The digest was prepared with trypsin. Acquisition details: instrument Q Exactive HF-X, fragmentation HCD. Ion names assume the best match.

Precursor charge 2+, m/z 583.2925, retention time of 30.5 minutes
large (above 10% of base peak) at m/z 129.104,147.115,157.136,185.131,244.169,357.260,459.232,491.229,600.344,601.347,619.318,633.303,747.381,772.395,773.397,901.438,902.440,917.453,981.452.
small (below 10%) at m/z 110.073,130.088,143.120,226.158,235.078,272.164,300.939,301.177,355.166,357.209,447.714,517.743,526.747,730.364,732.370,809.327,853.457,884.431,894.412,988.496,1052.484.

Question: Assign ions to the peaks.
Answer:
147.12 → y_1 +K
244.17 → y_2 +P
619.32 → y_5 +M[Oxidation]DL
747.38 → y_6 +Q
894.41 → y_7 +M[Oxidation]
447.71 → y_7^2+
981.45 → y_8 +S
491.23 → y_8^2+
1052.48 → y_9 +A
526.75 → y_9^2+
185.13 → b_2 +LA
272.16 → b_3 +S
809.33 → b_7
129.10 → y_1-H2O
130.09 → y_1-NH3
226.16 → y_2-H2O
917.45 → y_8-CH4SO
459.23 → y_8-CH4SO^2+
988.50 → y_9-CH4SO
517.74 → y_9-H2O^2+
157.14 → a_2
235.08 → internal SM[Oxidation]

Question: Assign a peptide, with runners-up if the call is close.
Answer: LASM[Oxidation]QM[Oxidation]DLPK
Reliability: 99%

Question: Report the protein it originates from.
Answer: Alpha-galactosidase (KII88_02205, A0AB35FY71, Leuconostoc gelidum), residues 182 to 191; it is shared, with other genes numbering 1.

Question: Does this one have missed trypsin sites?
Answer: Zero.

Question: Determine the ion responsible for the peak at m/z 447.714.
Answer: The peak at m/z 447.714 is y_7^2+: the last 7 residues (MQMDLPK), charge 2+.

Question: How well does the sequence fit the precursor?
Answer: Compared with the calculated m/z (583.2832), the error amounts to +15.9 ppm.